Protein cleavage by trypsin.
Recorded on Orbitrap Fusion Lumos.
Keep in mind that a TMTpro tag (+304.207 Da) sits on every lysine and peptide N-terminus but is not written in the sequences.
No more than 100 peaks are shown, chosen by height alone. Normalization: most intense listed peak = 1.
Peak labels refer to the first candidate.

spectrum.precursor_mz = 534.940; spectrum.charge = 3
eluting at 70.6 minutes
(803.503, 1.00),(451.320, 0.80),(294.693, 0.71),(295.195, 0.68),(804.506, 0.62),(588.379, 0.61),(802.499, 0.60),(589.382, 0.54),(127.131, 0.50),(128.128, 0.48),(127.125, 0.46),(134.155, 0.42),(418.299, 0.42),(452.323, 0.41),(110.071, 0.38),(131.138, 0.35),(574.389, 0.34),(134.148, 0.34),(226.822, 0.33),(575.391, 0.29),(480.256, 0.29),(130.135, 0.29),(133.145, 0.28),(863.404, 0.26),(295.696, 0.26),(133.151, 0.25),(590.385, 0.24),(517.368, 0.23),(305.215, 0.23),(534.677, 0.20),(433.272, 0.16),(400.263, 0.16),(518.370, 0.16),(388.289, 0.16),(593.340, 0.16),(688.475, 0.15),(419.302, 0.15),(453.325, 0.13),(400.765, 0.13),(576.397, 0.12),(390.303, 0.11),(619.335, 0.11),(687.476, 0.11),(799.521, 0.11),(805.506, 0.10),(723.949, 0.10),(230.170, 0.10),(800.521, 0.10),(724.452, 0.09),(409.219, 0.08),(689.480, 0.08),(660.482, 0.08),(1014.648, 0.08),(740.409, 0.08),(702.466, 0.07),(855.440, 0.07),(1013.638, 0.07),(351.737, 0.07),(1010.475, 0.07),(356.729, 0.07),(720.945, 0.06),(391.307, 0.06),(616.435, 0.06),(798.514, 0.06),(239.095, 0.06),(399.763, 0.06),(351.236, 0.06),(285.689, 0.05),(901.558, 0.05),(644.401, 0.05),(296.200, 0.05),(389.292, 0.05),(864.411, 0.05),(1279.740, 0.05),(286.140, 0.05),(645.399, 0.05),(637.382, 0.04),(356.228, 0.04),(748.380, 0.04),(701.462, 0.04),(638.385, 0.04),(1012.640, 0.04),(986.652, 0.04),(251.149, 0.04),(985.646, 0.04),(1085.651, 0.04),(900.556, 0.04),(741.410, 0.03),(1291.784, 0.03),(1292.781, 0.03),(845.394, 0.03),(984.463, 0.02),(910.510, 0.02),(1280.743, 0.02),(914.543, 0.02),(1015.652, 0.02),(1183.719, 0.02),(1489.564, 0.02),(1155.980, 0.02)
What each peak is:
m/z 127.13: reporter
m/z 127.13: reporter
m/z 128.13: reporter
m/z 130.14: reporter
m/z 131.14: reporter
m/z 133.15: reporter
m/z 133.15: reporter
m/z 134.15: reporter
m/z 134.16: reporter
m/z 305.22: tag ion
m/z 409.22: y3
m/z 433.27: b1
m/z 480.26: y4
m/z 593.34: y5
m/z 619.34: b3
m/z 740.41: y6
m/z 741.41: y6 iso1
m/z 748.38: b4
m/z 845.39: b5-H2O
m/z 855.44: y7
m/z 863.40: b5
m/z 864.41: b5 iso1
m/z 1010.48: b6
Shortlist: {"QGEEDFLAFSR": "90%"}
Modifications: only the fixed ones
Chemical formula: C65[13C]7H108N16[15N]2O23
Calculated monoisotopic mass: 1601.8010 Da
Explained intensity: 29%
Residues the ladder does not order: G2-E3, F9-R11